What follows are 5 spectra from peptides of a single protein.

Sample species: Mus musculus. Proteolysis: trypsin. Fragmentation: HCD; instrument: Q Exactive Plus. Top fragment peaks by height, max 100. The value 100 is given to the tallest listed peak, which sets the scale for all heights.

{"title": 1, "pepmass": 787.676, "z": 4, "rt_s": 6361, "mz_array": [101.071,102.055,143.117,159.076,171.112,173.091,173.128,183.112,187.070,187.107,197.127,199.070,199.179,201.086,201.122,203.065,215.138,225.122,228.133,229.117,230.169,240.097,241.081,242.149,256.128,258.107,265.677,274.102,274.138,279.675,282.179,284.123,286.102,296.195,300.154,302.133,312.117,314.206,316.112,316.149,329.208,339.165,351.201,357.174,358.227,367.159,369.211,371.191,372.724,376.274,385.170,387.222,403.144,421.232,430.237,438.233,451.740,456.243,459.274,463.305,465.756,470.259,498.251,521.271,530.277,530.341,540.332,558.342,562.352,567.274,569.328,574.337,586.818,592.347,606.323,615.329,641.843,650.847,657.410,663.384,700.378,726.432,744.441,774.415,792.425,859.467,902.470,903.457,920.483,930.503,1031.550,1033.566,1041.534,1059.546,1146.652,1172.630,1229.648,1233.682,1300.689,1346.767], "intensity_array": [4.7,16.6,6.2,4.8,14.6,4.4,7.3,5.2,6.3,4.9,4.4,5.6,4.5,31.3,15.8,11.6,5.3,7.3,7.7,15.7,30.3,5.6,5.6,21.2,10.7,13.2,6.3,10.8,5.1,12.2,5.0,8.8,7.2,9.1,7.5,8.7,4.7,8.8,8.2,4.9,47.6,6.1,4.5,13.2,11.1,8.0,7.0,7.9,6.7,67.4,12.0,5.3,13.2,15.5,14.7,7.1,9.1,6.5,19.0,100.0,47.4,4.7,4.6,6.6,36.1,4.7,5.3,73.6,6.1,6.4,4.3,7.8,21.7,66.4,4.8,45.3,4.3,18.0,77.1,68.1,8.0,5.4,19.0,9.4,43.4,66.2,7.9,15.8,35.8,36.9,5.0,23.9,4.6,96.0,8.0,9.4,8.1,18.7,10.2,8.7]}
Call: [TMT6plex]-QTVVSDAELGAVESSVISLLQEAESK[TMT6plex]
Estimated confidence: near certain
Could also be: none found
What each peak is:
mz,ion
376.274,y1+ +K[TMT6plex]
463.305,y2+ +S
592.347,y3+ +E
663.384,y4+ +A
792.425,y5+ +E
920.483,y6+ +Q
1033.566,y7+ +L
1146.652,y8+ +L
1233.682,y9+ +S
1346.767,y10+ +I
358.227,b1+ +[TMT6plex]-Q
459.274,b2+ +T
558.342,b3+ +V
657.410,b4+ +V
744.441,b5+ +S
859.467,b6+ +D
930.503,b7+ +A
1059.546,b8+ +E
1172.630,b9+ +L
1229.648,b10+ +G
1300.689,b11+ +A
574.337,y3-H2O+
774.415,y5-H2O+
902.470,y6-H2O+
903.457,y6-NH3+
451.740,y6-H2O++
540.332,b3-H2O+
726.432,b5-H2O+
1041.534,b8-H2O+
1031.550,a8+
143.117,int LG-CO
159.076,int DA-CO
171.112,int LG
173.091,int AE-CO
173.128,int TV-CO
183.112,int TV-H2O
187.070,int DA
187.107,int VS
201.086,int AE
201.122,int TV
203.065,int SD
228.133,int GAV
229.117,int VE
240.097,int QE-H2O
242.149,int LQ
256.128,int SSV-H2O
258.107,int QE
274.102,int SDA
274.138,int SSV
284.123,int VSD-H2O
296.195,int ISL-H2O
300.154,int ELG
302.133,int VSD
314.206,int ISL
316.112,int DAE
316.149,int VES
357.174,int GAVE
371.191,int LQE
387.222,int TVVS
403.144,int SDAE
101.071,imm(Q)
102.055,imm(E)
230.169,tag ion

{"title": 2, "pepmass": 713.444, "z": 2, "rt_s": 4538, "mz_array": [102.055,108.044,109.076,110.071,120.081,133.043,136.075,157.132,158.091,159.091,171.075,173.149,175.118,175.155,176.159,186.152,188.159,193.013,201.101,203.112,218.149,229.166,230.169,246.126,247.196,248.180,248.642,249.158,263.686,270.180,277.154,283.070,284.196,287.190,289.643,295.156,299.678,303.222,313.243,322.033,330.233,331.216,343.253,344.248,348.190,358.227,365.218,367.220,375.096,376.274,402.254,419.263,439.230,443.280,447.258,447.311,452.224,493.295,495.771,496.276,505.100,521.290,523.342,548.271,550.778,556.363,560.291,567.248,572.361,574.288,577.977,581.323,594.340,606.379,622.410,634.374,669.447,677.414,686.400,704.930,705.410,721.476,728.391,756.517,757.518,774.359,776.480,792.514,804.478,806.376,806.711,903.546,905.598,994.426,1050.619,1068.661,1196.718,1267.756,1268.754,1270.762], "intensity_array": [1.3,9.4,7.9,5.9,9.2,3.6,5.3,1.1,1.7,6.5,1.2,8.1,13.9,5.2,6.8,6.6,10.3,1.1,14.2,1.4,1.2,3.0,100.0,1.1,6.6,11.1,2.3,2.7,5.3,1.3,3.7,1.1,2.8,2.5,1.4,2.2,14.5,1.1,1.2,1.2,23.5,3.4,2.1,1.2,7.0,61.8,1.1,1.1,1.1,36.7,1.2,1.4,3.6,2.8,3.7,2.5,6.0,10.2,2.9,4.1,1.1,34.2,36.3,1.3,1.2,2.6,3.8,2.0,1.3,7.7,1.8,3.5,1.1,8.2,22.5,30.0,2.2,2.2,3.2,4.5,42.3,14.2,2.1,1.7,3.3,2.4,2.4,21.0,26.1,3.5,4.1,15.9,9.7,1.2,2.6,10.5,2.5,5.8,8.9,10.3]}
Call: [TMT6plex]-QYLAVVFK[TMT6plex]
Estimated confidence: near certain
Could also be: none found
What each peak is:
mz,ion
376.274,y1+ +K[TMT6plex]
523.342,y2+ +F
622.410,y3+ +V
721.476,y4+ +V
792.514,y5+ +A
905.598,y6+ +L
1068.661,y7+ +Y
358.227,b1+ +[TMT6plex]-Q
521.290,b2+ +Y
634.374,b3+ +L
705.410,b4+ +A
804.478,b5+ +V
903.546,b6+ +V
1050.619,b7+ +F
330.233,a1+
493.295,a2+
606.379,a3+
677.414,a4+
776.480,a5+
704.930,precursor-NH3++
249.158,int YL-CO
270.180,int AVV
277.154,int YL
284.196,int LAV
348.190,int YLA
447.258,int YLAV
120.081,imm(F)
136.075,imm(Y)
230.169,tag ion

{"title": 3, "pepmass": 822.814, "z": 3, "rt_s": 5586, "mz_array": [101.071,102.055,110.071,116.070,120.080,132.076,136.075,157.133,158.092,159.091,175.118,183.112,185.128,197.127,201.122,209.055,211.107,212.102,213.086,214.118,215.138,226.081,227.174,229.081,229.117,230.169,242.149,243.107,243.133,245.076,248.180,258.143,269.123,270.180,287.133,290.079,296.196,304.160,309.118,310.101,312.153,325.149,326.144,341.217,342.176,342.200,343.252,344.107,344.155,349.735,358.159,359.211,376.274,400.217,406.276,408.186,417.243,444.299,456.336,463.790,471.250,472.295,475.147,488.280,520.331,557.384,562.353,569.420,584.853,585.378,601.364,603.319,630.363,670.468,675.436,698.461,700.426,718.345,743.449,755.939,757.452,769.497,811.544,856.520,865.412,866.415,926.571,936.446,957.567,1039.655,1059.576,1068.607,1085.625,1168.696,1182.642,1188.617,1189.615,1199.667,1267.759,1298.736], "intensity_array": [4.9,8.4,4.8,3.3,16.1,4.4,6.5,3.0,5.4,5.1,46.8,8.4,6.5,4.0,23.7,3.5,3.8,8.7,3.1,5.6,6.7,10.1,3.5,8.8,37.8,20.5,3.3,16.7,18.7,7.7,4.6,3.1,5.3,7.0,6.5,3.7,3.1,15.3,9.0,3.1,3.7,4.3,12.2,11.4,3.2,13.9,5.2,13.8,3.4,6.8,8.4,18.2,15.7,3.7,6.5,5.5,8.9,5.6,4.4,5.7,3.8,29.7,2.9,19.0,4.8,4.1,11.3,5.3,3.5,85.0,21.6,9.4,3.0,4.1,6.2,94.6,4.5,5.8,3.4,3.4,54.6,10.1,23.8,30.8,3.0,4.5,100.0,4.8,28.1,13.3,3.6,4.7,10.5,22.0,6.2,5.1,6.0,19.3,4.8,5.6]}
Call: [TMT6plex]-EILILDLEVNQTVGVIAIER
Estimated confidence: near certain
Could also be: none found
What each peak is:
mz,ion
175.118,y1+ +R
304.160,y2+ +E
417.243,y3+ +I
488.280,y4+ +A
601.364,y5+ +I
700.426,y6+ +V
757.452,y7+ +G
856.520,y8+ +V
957.567,y9+ +T
1085.625,y10+ +Q
1199.667,y11+ +N
1298.736,y12+ +V
359.211,b1+ +[TMT6plex]-E
472.295,b2+ +I
585.378,b3+ +L
698.461,b4+ +I
811.544,b5+ +L
926.571,b6+ +D
1039.655,b7+ +L
1168.696,b8+ +E
1267.759,b9+ +V
158.092,y1-NH3+
287.133,y2-NH3+
400.217,y3-NH3+
471.250,y4-NH3+
1068.607,y10-NH3+
1182.642,y11-NH3+
444.299,a2+
557.384,a3+
670.468,a4+
157.133,int IA-CO
183.112,int TV-H2O
185.128,int IA
201.122,int TV
214.118,int VN
215.138,int LE-CO
227.174,int IL
229.117,int LD
243.107,int NQ
243.133,int LE
258.143,int TVG
270.180,int GVI
326.144,int NQT-H2O
341.217,int GVIA
342.176,int VNQ
342.200,int ILD
344.155,int NQT
358.159,int DLE
101.071,imm(Q)
102.055,imm(E)
230.169,tag ion

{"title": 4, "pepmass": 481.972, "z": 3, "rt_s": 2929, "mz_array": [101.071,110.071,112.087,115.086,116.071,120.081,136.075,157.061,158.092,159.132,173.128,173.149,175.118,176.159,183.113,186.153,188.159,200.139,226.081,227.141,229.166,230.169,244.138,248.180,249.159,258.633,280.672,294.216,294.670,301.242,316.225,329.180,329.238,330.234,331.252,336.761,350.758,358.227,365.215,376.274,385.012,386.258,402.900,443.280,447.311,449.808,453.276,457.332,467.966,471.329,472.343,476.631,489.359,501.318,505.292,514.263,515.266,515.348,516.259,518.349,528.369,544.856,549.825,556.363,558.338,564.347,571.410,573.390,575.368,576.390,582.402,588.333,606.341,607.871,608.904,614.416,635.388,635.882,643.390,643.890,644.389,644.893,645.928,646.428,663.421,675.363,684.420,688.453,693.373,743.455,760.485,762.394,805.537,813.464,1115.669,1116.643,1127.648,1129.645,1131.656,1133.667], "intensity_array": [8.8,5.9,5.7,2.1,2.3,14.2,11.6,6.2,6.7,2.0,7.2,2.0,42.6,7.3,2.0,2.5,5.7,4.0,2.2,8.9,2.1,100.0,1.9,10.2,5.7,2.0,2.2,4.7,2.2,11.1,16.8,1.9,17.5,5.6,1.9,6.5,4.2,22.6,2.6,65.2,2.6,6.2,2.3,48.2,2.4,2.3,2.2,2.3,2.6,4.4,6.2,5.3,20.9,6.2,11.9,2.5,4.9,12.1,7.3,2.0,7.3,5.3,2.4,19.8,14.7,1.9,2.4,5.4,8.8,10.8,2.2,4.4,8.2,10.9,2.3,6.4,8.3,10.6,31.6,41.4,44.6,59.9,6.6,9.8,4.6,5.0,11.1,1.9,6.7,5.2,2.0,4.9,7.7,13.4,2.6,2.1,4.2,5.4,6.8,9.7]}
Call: [TMT6plex]-VNLQEVK[TMT6plex]R
Estimated confidence: near certain
Could also be: none found
What each peak is:
mz,ion
175.118,y1+ +R
316.225,y3++ +VK[TMT6plex]
760.485,y4+ +E
501.318,y6++ +LQ
1115.669,y7+ +N
558.338,y7++
329.238,b1+ +[TMT6plex]-V
443.280,b2+ +N
556.363,b3+ +L
684.420,b4+ +Q
813.464,b5+ +E
158.092,y1-NH3+
515.348,y2-NH3+
614.416,y3-NH3+
743.455,y4-NH3+
549.825,y7-NH3++
301.242,a1+
528.369,a3+
101.071,imm(Q)
112.087,imm(R-NH3)
230.169,tag ion

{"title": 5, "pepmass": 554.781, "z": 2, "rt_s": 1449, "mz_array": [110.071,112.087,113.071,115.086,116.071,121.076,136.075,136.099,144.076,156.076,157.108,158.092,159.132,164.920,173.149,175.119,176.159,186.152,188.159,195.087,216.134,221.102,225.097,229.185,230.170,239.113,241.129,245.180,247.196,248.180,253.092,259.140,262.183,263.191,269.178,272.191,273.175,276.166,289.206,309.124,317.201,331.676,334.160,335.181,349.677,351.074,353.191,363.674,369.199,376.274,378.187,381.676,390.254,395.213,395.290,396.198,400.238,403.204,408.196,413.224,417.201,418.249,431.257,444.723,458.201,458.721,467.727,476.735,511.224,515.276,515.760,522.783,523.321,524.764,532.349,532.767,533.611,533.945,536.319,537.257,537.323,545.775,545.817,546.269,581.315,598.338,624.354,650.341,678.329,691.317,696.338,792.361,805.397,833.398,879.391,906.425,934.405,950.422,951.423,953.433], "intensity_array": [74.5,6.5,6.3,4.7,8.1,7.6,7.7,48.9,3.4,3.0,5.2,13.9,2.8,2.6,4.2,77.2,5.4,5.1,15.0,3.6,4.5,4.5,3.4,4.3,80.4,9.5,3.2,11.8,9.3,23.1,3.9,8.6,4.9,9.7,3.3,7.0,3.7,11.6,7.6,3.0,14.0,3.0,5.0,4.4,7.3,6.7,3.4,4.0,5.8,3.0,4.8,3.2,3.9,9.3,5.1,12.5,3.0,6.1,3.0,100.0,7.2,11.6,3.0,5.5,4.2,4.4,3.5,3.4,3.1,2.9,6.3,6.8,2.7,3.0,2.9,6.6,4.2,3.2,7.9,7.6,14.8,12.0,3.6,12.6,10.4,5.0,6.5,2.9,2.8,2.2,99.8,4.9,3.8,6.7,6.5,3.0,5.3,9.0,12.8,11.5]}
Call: [TMT6plex]-STYDHTR
Estimated confidence: near certain
Could also be: none found
What each peak is:
mz,ion
175.119,y1+ +R
276.166,y2+ +T
413.224,y3+ +H
691.317,y5+ +YD
792.361,y6+ +T
317.201,b1+ +[TMT6plex]-S
418.249,b2+ +T
581.315,b3+ +Y
696.338,b4+ +D
833.398,b5+ +H
417.201,b5++
467.727,b6++ +T
157.108,y1-H2O+
158.092,y1-NH3+
259.140,y2-NH3+
395.213,y3-H2O+
396.198,y3-NH3+
511.224,y4-NH3+
400.238,b2-H2O+
678.329,b4-H2O+
408.196,b5-H2O++
458.721,b6-H2O++
289.206,a1+
390.254,a2+
805.397,a5+
545.775,precursor-H2O++
546.269,precursor-NH3++
221.102,int HT-H2O
225.097,int DH-CO
239.113,int HT
253.092,int DH
110.071,imm(H)
112.087,imm(R-NH3)
136.075,imm(Y)
230.170,tag ion

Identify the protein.
WD repeat-containing protein 11 (Wdr11, Q8K1X1).

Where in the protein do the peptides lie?
EILILDLEVNQTVGVIAIER (267-286), QYLAVVFK (580-587), QTVVSDAELGAVESSVISLLQEAESK (640-665), VNLQEVKR (983-990), STYDHTR (991-997).

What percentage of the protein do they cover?
They cover 69 of 1223 residues (6%).